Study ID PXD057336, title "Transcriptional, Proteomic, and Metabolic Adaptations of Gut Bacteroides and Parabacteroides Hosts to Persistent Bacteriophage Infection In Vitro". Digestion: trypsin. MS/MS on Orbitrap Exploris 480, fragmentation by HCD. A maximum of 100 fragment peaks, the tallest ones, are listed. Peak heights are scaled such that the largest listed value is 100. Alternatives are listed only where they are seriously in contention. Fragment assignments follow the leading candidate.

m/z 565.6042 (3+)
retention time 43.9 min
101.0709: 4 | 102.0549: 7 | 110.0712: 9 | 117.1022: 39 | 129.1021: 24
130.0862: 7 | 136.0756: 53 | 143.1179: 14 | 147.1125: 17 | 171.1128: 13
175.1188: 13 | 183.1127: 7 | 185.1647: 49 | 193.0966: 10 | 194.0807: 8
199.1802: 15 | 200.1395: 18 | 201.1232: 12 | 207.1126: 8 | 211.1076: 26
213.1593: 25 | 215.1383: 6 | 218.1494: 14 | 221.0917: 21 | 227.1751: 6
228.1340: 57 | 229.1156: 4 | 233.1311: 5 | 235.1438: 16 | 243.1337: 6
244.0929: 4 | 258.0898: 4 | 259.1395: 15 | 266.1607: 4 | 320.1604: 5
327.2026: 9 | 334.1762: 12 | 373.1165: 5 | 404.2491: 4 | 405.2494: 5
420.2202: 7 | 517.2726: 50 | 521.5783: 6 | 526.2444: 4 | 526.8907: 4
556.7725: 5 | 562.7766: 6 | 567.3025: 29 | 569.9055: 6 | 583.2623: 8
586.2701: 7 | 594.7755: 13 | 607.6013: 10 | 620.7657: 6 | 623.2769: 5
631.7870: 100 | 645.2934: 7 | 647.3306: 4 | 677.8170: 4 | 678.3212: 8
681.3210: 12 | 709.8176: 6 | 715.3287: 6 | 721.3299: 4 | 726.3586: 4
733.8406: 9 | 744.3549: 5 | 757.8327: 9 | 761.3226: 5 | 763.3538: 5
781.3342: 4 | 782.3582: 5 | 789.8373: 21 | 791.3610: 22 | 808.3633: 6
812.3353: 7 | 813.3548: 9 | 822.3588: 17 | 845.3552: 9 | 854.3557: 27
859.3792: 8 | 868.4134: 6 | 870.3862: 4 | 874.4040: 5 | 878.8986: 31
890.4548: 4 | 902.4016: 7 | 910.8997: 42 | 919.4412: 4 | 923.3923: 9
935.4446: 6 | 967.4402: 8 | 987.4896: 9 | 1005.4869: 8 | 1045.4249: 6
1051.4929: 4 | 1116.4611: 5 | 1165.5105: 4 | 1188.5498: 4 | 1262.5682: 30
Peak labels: 102.0549 (immonium E); 129.1021 (y1-18); 130.0862 (y1-17); 136.0756 (immonium Y); 143.1179 (a2); 147.1125 (y1); 171.1128 (b2); 200.1395 (y2-18); 201.1232 (y2-17); 218.1494 (y2); 320.1604 (int GYV); 334.1762 (b3); 373.1165 (int PC(+57.02)D); 404.2491 (y4); 583.2623 (y10^2); 623.2769 (y11-17^2); 631.7870 (y11^2); 647.3306 (y6); 681.3210 (y12^2); 744.3549 (y7-18); 782.3582 (y14-18^2); 791.3610 (y14^2); 890.4548 (y8); 1005.4869 (y9); 1165.5105 (y10); 1262.5682 (y11)
Likeliest peptide: IGYVPC(+57.02)DKDNESVAK - very high
PTMs: carbamidomethylation on C6
Chemical formula: C72H115N19O26S
Calculated monoisotopic mass: 1693.7981 Da
Intensity explained: 33%
Bonds covered: 11 of 14
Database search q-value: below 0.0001
Neutral mass: 1693.791 Da
Order taken from the database: K8-D9, N10-E11, S12-V13
Apparently also in the isolation window: VQVILEC(+57.02)TEHKDSGM(+15.99)PGTSR (4+), giving 175.1188 (y1); 228.1340 (b2); 327.2026 (b3); 420.2202 (y4); 517.2726 (y5); 721.3299 (y7); 808.3633 (y8); 923.3923 (y9)